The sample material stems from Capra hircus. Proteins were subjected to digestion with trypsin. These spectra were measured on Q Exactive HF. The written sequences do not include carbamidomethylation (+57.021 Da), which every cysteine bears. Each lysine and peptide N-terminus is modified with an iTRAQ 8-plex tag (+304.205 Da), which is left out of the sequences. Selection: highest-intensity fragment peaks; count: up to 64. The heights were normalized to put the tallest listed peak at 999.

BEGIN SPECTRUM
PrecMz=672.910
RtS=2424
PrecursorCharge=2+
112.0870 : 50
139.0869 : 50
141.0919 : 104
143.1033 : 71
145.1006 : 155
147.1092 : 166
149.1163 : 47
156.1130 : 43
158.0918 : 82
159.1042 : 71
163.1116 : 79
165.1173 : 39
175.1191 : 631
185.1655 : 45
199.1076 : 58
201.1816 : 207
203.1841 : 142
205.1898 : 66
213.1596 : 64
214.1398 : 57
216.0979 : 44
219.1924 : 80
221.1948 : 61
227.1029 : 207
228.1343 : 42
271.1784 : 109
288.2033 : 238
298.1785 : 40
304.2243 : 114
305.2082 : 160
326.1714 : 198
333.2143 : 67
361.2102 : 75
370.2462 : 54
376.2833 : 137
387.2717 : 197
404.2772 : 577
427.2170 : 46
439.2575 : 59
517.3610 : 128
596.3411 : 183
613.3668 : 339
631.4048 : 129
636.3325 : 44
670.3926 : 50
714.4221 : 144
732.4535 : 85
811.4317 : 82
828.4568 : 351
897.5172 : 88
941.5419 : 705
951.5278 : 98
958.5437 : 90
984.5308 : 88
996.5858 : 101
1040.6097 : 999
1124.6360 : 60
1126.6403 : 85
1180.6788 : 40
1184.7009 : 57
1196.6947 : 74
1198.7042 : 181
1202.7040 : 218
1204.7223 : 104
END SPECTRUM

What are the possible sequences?
VINTPEVLR, firm

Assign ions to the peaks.
941.5419 = y(8), 175.1191 = y(1), 404.2772 = b(1), 828.4568 = y(7), 613.3668 = y(5), 288.2033 = y(2), 227.1029 = PE internal, 326.1714 = PEV internal, 387.2717 = y(3), 596.3411 = y(5)-NH3, 714.4221 = y(6), 376.2833 = a(1), 631.4048 = b(3), 517.3610 = b(2), 271.1784 = y(2)-NH3, 958.5437 = b(6), 732.4535 = b(4), 811.4317 = y(7)-NH3, 158.0918 = y(1)-NH3, 213.1596 = VL internal, 439.2575 = PEVL internal, 199.1076 = TP internal, 370.2462 = y(3)-NH3, 112.0870 = imm(R-NH3), 427.2170 = TPEV internal, 185.1655 = VL-CO internal, 216.0979 = NT internal, 228.1343 = IN internal, 298.1785 = y(5)-H2O^2

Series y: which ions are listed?
y1, y2, y3, y5, y6, y7 and y8.